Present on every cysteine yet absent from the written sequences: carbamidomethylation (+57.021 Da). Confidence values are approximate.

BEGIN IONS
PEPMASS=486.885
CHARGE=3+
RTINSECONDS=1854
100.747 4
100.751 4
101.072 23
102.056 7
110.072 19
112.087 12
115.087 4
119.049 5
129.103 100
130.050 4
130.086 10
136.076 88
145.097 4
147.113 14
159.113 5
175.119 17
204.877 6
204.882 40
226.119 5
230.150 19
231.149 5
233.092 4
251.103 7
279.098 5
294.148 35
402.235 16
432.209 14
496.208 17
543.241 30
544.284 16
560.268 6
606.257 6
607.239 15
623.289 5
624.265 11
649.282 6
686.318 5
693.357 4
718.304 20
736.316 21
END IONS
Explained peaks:
147.11: y1
294.15: y2
496.21: y4
624.27: y5
649.28: b5
736.32: b6
129.10: y1-H2O
130.09: y1-NH3
230.15: y2-CH4SO
432.21: y4-CH4SO
560.27: y5-CH4SO
606.26: y5-H2O
607.24: y5-NH3
718.30: b6-H2O
101.07: imm(Q)
102.06: imm(E)
Top candidate: KFDEESVQSDM[Oxidation]K
Confidence: secure
Calculated monoisotopic mass: 1457.6344 Da | Explained intensity: 51% | Observed mass: 1457.633 Da | Residues whose order the peaks leave open: K1-E5, S9-D10

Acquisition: For digestion, trypsin was used. Instrument | Q Exactive.